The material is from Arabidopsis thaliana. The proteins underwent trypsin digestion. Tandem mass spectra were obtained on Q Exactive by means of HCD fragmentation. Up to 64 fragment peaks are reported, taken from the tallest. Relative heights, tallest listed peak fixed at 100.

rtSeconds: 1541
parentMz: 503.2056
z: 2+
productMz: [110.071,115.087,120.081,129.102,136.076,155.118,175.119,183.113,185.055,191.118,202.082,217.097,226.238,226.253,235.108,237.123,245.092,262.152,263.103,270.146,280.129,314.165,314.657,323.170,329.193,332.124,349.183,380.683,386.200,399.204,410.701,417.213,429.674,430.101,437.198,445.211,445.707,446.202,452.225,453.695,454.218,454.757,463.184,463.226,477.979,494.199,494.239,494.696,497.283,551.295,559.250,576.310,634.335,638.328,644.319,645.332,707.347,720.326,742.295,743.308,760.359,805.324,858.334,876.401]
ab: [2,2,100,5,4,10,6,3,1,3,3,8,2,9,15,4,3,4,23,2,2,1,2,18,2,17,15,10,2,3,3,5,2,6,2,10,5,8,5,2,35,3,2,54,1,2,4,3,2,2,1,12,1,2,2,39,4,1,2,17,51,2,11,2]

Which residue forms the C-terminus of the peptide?
Arginine (R)

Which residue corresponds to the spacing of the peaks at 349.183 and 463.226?
The distance between the peaks is 114.043, which fits the residue mass of asparagine (N), 114.043.

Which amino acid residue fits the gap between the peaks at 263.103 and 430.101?
The residue mass of serine (S) with phosphorylation is 166.998, which matches the gap of 166.998.

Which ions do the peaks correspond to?
175.119 (y1), 262.152 (y2), 349.183 (y3), 463.226 (y4), 576.310 (y5), 743.308 (y6), 858.334 (y7), 429.674 (y7(2+)), 263.103 (b2), 430.101 (b3), 446.202 (y4-17), 645.332 (y6-98), 323.170 (y6-98(2+)), 760.359 (y7-98), 380.683 (y7-98(2+)), 245.092 (b2-18), 332.124 (b3-98), 445.211 (b4-98), 559.250 (b5-98), 235.108 (a2), 454.218 (prec-98(2+)), 494.199 (prec-18(2+)), 494.696 (prec-17(2+)), 202.082 (NS internal), 120.081 (Imm-F)

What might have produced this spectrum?
FDS[+79.9663]INSSR
Certainty: 99%

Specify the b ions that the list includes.
b2 and b3.

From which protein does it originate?
Calcium-binding EF hand family protein (ATEH1, Q9LM78), residues 937 to 944 (other genes whose proteins hold it: 4).